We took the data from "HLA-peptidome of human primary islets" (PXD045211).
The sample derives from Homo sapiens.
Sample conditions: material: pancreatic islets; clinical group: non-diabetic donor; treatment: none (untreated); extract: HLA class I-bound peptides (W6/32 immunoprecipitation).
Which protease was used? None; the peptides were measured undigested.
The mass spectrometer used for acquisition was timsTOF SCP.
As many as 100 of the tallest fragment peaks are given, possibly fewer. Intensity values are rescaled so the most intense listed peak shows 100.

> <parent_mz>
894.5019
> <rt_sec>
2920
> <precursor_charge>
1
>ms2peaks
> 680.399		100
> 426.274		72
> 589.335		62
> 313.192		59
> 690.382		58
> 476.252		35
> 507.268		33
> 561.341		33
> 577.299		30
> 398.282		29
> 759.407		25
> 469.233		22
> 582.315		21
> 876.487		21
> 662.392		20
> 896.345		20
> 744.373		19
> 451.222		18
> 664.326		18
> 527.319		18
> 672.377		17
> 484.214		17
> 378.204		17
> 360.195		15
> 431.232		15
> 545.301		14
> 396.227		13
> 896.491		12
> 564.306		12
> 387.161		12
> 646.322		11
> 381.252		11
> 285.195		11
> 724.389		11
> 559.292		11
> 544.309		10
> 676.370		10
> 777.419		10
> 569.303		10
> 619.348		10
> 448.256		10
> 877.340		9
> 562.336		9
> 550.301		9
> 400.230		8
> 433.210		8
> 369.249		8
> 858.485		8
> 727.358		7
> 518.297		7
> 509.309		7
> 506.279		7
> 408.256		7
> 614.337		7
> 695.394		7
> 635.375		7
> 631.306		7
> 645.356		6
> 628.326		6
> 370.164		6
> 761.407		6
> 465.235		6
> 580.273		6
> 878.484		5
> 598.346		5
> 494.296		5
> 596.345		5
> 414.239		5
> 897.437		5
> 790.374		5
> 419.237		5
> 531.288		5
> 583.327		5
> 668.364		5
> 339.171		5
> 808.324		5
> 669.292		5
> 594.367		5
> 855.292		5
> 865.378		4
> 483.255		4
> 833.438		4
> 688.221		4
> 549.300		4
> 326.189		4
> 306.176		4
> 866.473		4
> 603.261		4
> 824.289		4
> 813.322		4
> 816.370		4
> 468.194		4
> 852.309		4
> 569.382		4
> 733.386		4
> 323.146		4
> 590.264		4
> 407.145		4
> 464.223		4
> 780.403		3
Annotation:
y3 +TSV	306.176
y4 +Y	469.233
y5 +I	582.315
y6 +L	695.394
b4	313.192
b5 +I	426.274
b6 +Y	589.335
b7 +T	690.382
b8 +S	777.419
y4-H2O	451.222
y5-H2O	564.306
b5-H2O	408.256
b7-H2O	672.377
b8-H2O	759.407
a4	285.195
a5	398.282
a6	561.341
a7	662.392
precursor-H2O	876.487
internal IYT-H2O	360.195
internal AALI	369.249
internal IYT	378.204
internal IYTS	465.235
a6 isotope	562.336
y5 isotope	583.327
What it could be:
#1 GAALIYTSV 99%
PTMs: none; Chemical formula: C41H67N9O13; Error: +9.8 ppm; Intensity explained: 44%; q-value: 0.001; Neutral mass: 893.495 Da